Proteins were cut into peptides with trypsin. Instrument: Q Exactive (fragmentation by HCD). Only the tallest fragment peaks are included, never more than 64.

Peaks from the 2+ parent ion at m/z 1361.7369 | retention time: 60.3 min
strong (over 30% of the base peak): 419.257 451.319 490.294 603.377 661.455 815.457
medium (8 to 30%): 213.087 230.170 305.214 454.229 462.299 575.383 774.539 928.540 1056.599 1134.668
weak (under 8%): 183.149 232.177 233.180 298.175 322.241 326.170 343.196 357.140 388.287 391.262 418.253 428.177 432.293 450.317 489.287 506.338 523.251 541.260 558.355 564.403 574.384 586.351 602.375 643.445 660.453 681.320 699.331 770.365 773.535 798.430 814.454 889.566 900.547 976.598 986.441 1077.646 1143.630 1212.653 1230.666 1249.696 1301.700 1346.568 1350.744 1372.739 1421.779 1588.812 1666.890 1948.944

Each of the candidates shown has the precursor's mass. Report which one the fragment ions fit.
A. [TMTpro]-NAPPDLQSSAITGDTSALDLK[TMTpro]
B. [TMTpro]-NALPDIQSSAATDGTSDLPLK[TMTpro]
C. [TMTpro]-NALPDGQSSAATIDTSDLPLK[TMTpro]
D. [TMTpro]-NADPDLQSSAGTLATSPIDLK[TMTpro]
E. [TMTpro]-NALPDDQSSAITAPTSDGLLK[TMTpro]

The answer is B, [TMTpro]-NALPDIQSSAATDGTSDLPLK[TMTpro]. How many b and y ions does each candidate match? 5 for A, 24 for B, 12 for C, 7 for D and 8 for E.

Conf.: very high
Assignments:
213.087  int(PD)
305.214  cleaved tag
326.170  int(LPD)
391.262  a1
419.257  b1
451.319  y1
454.229  int(PDIQ)
462.299  a2
490.294  b2
541.260  int(PDIQS)
564.403  y2
575.383  a3
586.351  b3-NH3
603.377  b3
643.445  y3-H2O
661.455  y3
774.539  y4
798.430  b5-NH3
815.457  b5
889.566  y5
900.547  a6
928.540  b6
976.598  y6
1056.599  b7
1077.646  y7
1134.668  y8
1143.630  b8
1212.653  b9-H2O
1230.666  b9
1249.696  y9
1301.700  b10
1350.744  y10
1372.739  b11
1421.779  y11
1588.812  b13
1666.890  y14
1948.944  b17